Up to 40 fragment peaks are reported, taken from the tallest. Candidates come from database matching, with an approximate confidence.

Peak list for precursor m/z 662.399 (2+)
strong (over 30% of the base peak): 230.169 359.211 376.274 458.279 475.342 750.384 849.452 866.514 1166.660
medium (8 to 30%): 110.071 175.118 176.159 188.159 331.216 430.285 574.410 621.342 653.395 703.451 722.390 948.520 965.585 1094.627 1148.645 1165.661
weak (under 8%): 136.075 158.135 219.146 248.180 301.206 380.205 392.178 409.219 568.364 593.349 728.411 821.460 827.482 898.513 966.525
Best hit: [+229.1629]-EVYEVVK[+229.1629] (99%)
Calculated mass: 1322.7851 Da | Matched intensity: 70% | Cleavages seen: 6 of 6 | Observed mass: 1322.783 Da
Ion assignments: 230.169 cleaved tag, 359.211 b1, 376.274 y1, 750.384 b4, 849.452 b5, 458.279 b2, 475.342 y2, 866.514 y5, 574.410 y3, 331.216 a1, 965.585 y6, 621.342 b3, 703.451 y4, 948.520 b6, 430.285 a2, 653.395 parent-H2O²⁺, 722.390 a4, 392.178 internal-VYE, 821.460 a5, 136.075 immonium Y, 593.349 a3

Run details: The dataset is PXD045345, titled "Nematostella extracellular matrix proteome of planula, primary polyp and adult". The sample is from Nematostella vectensis. Protein cleavage by trypsin. Mass spectrometer: Q Exactive.